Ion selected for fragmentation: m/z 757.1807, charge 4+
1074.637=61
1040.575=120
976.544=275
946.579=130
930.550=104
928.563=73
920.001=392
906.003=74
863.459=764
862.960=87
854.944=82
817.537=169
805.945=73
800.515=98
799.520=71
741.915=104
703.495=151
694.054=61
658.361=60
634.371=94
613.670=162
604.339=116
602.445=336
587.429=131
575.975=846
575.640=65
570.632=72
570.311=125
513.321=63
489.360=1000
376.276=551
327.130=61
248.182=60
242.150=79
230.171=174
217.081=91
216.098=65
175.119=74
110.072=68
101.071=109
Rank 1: (tmt)-K(tmt)PFGHNQSQQDILQENTILK(tmt)
Posterior probability: 0.99
Modifications: a TMT 6/10/11-plex tag on the N-terminus, a TMT 6/10/11-plex tag on K1 and a TMT 6/10/11-plex tag on K20 | Cleavages seen: 14 of 19 | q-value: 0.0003 | Order not shown by the fragments: P2-H5, N6-Q7, S8-Q9
Ion assignments:
489.36,y(2)
575.98,b(11)+++
863.46,b(11)++
376.28,y(1)
920.00,b(12)++
602.45,y(3)
976.54,b(13)++
230.17,whole tag
817.54,y(5)
613.67,b(12)+++
703.50,y(4)
587.43,b(1)
946.58,y(6)
1040.58,b(14)++
101.07,immonium Q
741.92,b(9)++
800.52,y(5)-NH3
634.37,b(7)++
854.94,b(11)-NH3++
242.15,internal-LQ
805.95,b(10)++
928.56,y(6)-H2O
799.52,y(5)-H2O
110.07,immonium H
216.10,internal-QS
513.32,b(5)++
694.05,b(14)+++
1074.64,y(7)

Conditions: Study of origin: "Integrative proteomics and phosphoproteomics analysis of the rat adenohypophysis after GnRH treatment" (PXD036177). The sample originates from Rattus norvegicus. Experimental condition: material: adenohypophysis; multiplexed conditions: negative control and GnRH (gonadorelin) treated. Digestion: trypsin. Tandem mass spectra were obtained on Q Exactive HF by means of HCD fragmentation.